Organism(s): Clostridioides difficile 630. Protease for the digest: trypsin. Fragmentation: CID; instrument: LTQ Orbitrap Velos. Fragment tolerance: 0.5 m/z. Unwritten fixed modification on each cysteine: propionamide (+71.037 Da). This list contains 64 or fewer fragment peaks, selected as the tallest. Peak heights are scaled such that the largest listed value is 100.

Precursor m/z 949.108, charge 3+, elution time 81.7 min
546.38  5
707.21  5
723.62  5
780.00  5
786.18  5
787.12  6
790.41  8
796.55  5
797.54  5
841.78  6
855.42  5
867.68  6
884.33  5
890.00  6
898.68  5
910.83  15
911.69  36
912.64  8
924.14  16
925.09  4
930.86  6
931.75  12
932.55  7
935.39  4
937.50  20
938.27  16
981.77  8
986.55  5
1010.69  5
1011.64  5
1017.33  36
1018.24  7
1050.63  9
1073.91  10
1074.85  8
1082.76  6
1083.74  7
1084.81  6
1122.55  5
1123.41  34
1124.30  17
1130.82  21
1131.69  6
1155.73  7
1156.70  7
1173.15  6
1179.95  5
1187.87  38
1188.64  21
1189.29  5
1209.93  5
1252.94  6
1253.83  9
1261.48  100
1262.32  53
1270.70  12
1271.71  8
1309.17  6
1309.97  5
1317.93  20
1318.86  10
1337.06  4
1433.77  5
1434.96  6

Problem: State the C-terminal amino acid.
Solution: Arginine, i.e. R.

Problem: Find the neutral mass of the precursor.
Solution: With 1.00728 as the proton mass, (m/z − 1.00728) × 3 = 2844.302 Da.

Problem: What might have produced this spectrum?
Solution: NPIFNNIADFEHYGYLFEDEEIR (0.99)

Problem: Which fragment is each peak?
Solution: 546.38 [y4]; 790.41 [y6]; 937.50 [y7]; 1050.63 [y8]; 1270.70 [y10]; 1433.77 [y11]; 924.14 [y14(2+)]; 1017.33 [y16(2+)]; 1073.91 [y17(2+)]; 1130.82 [y18(2+)]; 1187.87 [y19(2+)]; 1261.48 [y20(2+)]; 1317.93 [y21(2+)]; 898.68 [b15(2+)]; 796.55 [b7-17]; 1271.71 [y10 13C]

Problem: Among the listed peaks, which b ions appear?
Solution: b15.

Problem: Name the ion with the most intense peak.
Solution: Peak at m/z 1261.48, assigned y20(2+): the last 20 residues (FNNIADFEHYGYLFEDEEIR), charge 2+.